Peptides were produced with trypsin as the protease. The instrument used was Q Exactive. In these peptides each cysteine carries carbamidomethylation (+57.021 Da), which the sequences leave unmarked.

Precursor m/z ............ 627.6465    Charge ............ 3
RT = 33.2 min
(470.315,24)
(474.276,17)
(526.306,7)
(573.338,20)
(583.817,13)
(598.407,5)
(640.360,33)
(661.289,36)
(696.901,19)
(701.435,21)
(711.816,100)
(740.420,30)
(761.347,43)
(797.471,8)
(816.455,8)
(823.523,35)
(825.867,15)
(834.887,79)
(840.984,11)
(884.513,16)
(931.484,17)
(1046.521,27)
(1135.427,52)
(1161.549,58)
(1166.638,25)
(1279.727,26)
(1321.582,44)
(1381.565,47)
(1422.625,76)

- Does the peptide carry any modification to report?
  No.

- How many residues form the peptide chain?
  16 residues.

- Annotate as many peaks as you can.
  474.276 y4
573.338 y5 +V
701.435 y6 +K
816.455 y7 +D
931.484 y8 +D
1046.521 y9 +D
1161.549 y10 +D
1321.582 y11 +C
661.289 y11++
1422.625 y12 +T
711.816 y12++
761.347 y13++ +V
834.887 y14++ +F
825.867 y14-H2O++

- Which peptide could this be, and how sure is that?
  IVFVTCDDDDKVADIR (confidence 99%)

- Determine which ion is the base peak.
  Ion: y12++. m/z: 711.816. Corresponds to the last 12 residues (TCDDDDKVADIR), charge 2+.

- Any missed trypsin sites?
  Yes: after K11 (1 in all).